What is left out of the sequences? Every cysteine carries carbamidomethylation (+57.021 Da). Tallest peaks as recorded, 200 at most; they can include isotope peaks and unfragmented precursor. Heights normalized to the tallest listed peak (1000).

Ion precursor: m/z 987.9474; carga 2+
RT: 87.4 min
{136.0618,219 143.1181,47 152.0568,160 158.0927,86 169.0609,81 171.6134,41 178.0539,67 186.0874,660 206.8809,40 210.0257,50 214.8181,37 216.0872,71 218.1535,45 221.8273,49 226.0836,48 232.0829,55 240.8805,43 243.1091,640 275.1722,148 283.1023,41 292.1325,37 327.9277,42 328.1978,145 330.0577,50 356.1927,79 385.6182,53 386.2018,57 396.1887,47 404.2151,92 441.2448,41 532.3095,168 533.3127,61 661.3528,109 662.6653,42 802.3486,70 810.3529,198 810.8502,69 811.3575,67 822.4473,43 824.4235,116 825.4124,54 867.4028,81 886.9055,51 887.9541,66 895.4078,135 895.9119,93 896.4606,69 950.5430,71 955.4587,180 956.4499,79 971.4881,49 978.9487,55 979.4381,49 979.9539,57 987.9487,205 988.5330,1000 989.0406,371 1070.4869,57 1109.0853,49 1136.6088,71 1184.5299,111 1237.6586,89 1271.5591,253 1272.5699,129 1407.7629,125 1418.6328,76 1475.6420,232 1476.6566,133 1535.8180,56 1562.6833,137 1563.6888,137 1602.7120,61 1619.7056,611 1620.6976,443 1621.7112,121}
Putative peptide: NAGIGSGFSNDMYEKEGAK (almost certain)
Mods: none
Theoretical neutral mass: 1973.8789 Da
Mass error: +0.7 ppm
Explained intensity: 63%
Backbone bonds with an ion: 16 of 18
Source protein: Alanine dehydrogenase 1 (ald1, P63478)
Residues: 38-56
Species: Staphylococcus aureus
Measured neutral mass: 1973.880 Da
Order taken from the database: N1-A2, A18-K19
Labelled peaks: b2 at 186.0874; b3 at 243.1091; y15 at 1619.7056; y15 13C at 1620.6976; y11 at 1271.5591; y13 at 1475.6420; precursor^2 at 987.9487; y15^2 at 810.3529; y8 at 955.4587; y5 at 532.3095; y3 at 275.1722; a4 at 328.1978; y14 at 1562.6833; y14 13C at 1563.6888; y17^2 at 895.4078; y13 13C at 1476.6566; y11 13C at 1272.5699; y15 13C2 at 1621.7112; y7 at 824.4235; y10 at 1184.5299; y6 at 661.3528; y17^2 13C at 895.9119; y4 at 404.2151; a2 at 158.0927; b2-NH3 at 169.0609; b4 at 356.1927; y12 at 1418.6328; y15^2 13C at 810.8502; y15^2 13C2 at 811.3575; y5 13C at 533.3127; y9 at 1070.4869; y4-H2O at 386.2018; precursor-H2O^2 at 978.9487; precursor-NH3^2 at 979.4381; b3-NH3 at 226.0836; b5-NH3 at 396.1887; y2 at 218.1535; int. SGF at 292.1325

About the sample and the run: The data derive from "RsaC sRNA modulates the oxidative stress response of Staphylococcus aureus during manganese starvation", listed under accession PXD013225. The sample originates from Staphylococcus aureus. Conditions of this sample: material: cytoplasmic proteins; method: label-free nanoLC-MS/MS. Digestion enzyme: trypsin.